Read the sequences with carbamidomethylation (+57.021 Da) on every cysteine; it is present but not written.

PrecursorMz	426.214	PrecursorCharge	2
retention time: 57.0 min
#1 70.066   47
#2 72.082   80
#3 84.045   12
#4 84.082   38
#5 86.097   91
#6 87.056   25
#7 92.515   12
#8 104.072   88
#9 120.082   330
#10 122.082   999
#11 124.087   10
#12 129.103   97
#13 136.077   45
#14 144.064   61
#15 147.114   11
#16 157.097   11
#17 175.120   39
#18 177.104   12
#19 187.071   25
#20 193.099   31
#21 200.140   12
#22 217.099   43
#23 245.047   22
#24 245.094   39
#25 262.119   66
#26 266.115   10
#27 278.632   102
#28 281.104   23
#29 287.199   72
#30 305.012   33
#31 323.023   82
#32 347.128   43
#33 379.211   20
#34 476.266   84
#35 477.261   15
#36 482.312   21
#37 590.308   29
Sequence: FNNPGFR
How sure: 98%
Modified residues: none; Elemental formula: C39H54N12O10; Matched intensity: 24%; Backbone bonds with an ion: 4 of 6; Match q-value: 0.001; From protein: Cuticle protein, putative (8050432, B7PEU3); Observed mass: 850.413 Da; Order not fixed by the main ion series: F1-N2, G5-F6
Fragment matches: 70.066 P immonium, 87.056 N immonium, 120.082 F immonium, 175.120 y1, 245.094 b2-NH3, 262.119 b2, 379.211 y3, 476.266 y4, 590.308 y5

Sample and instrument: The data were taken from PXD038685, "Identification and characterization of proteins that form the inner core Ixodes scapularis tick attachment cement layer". Organisms in this study: Ixodes scapularis and Oryctolagus cuniculus. The sample: extract: urea protein extract, trypsin digest. Proteins were cut into peptides with trypsin. Mass spectrometer: Q Exactive HF.